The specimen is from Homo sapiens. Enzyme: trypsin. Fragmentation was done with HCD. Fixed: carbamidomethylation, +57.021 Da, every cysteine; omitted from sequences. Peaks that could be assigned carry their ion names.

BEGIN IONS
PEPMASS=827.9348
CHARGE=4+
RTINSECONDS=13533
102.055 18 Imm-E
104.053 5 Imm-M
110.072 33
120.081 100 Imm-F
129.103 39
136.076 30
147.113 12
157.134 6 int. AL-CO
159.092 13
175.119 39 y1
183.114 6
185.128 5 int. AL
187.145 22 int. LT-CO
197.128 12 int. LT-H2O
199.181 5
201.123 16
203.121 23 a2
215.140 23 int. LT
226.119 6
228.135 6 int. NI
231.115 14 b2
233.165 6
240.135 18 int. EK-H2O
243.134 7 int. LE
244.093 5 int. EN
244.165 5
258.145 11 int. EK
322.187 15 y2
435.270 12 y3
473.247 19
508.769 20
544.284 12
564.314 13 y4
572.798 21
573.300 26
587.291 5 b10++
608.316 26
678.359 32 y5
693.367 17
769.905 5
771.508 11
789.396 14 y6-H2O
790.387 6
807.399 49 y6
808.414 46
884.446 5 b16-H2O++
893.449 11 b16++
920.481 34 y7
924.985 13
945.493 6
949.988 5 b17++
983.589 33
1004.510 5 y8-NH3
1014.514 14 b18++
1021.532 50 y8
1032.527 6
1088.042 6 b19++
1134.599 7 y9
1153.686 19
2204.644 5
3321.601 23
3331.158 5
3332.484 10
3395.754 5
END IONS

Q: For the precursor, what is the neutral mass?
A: Neutral mass = 4 × (m/z − 1.00728) = 3307.710 Da.

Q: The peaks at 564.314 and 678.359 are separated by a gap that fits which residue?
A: They sit 114.045 apart, and that matches asparagine (N) (residue mass 114.043).

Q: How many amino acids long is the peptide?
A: Length: 28 residues.

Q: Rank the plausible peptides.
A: MVEKEKDALEGEKNIAIEFLTLENEIFR, probability 99%

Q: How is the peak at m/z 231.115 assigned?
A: It is b2 at m/z 231.115: the first 2 residues (MV), charge 1+.